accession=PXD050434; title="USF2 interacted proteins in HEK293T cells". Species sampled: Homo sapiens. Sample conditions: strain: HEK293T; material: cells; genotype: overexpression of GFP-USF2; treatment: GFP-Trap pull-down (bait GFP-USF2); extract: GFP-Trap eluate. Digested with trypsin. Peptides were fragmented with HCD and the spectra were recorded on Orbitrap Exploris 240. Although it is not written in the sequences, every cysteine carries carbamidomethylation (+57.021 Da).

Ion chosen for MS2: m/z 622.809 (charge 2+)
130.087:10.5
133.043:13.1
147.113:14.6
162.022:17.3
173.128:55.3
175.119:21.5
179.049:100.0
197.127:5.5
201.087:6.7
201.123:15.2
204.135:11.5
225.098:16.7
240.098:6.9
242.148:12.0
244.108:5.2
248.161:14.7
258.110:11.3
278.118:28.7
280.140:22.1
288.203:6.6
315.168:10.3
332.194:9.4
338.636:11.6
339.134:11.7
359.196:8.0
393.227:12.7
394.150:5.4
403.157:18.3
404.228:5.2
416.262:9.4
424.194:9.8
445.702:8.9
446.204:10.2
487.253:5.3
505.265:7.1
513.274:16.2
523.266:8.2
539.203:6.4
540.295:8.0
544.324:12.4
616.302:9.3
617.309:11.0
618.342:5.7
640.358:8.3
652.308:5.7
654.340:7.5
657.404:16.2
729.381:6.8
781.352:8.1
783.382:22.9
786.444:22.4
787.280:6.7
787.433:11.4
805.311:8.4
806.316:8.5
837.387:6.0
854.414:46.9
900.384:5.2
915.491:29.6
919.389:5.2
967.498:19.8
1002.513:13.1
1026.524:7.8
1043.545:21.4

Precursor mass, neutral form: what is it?
The expression (m/z − 1.00728) × 2 evaluates to 1243.603 Da.

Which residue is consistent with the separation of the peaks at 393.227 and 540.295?
Observed difference: 147.068. Matching residue: phenylalanine (F). Residue mass: 147.068.

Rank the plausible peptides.
AAHIFNEALVC
Confidence: almost certain, 99%
Next best: none

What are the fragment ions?
179.049 (y1) | 278.118 (y2) | 280.140 (b3) | 393.227 (b4) | 540.295 (b5) | 654.340 (b6) | 783.382 (b7) | 854.414 (b8) | 967.498 (b9) | 837.387 (b8-NH3) | 133.043 (Imm-C(cam))

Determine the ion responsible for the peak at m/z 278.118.
m/z 278.118 is due to y2, that is, the last 2 residues (VC), charge 1+.

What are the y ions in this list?
y1 and y2.